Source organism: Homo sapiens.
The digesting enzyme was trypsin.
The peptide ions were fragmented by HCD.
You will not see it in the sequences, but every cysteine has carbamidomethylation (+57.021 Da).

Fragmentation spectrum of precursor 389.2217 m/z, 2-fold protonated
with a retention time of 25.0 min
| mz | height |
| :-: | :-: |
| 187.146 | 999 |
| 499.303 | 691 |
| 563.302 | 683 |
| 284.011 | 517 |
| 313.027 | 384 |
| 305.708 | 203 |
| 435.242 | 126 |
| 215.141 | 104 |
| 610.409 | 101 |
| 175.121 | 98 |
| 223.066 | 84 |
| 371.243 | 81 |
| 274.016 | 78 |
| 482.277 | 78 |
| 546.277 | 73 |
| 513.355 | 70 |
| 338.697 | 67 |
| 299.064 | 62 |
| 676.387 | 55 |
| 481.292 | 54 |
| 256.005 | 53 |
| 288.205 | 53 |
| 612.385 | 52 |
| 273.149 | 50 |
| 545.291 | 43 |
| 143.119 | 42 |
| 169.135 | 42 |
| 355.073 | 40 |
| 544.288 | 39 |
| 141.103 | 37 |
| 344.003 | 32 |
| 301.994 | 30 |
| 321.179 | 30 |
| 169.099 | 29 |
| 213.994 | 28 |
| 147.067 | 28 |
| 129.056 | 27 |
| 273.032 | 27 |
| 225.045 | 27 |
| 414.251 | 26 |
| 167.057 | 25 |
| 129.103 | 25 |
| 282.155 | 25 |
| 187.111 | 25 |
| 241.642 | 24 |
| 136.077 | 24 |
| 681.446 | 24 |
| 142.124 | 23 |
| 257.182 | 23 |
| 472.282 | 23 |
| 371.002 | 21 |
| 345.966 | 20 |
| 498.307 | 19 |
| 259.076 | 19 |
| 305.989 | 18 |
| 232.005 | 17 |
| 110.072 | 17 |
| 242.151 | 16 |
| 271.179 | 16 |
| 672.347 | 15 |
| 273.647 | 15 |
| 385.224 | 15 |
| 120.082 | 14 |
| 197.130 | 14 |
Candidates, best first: {"TLQM[Oxidation]LR": "highly likely", "TLQM[Oxidation]IR": "less likely"}
The sequence fits with Ile and with Leu.
PTMs: oxidation on M4
Mass error: +9.5 ppm
Bonds covered: 5 of 5
Precursor neutral mass: 776.429 Da
Order not shown by the fragments: none
Peaks accounted for (best match):
175.121 → y_1
288.205 → y_2
435.242 → y_3
563.302 → y_4
282.155 → y_4 2+
676.387 → y_5
338.697 → y_5 2+
215.141 → b_2
271.179 → y_2-NH3
371.243 → y_3-CH4SO
499.303 → y_4-CH4SO
545.291 → y_4-H2O
546.277 → y_4-NH3
612.385 → y_5-CH4SO
197.130 → b_2-H2O
187.146 → a_2